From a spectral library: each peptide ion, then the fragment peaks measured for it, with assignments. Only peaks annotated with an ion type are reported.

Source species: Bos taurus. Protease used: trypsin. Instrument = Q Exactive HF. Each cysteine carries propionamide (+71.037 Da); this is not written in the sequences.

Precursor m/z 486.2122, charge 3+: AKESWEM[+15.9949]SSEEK
102.06 (int. 21) [imm E] 129.10 (int. 100) [y1-H2O] 130.07 (int. 24) [y2-NH3(2+)] 130.09 (int. 14) [y1-NH3] 147.11 (int. 34) [y1] 159.09 (int. 18) [imm W] 183.11 (int. 10) [b2-NH3] 200.14 (int. 13) [b2]
258.15 (int. 22) [y2-H2O] 276.15 (int. 15) [y2] 387.19 (int. 7) [y3-H2O] 416.21 (int. 8) [b4] 492.23 (int. 19) [y4] 579.26 (int. 34) [y5] 602.29 (int. 13) [b5] 662.30 (int. 11) [y6-CH4SO]
726.30 (int. 15) [y6] 731.33 (int. 9) [b6]
Match confidence: secure, 99%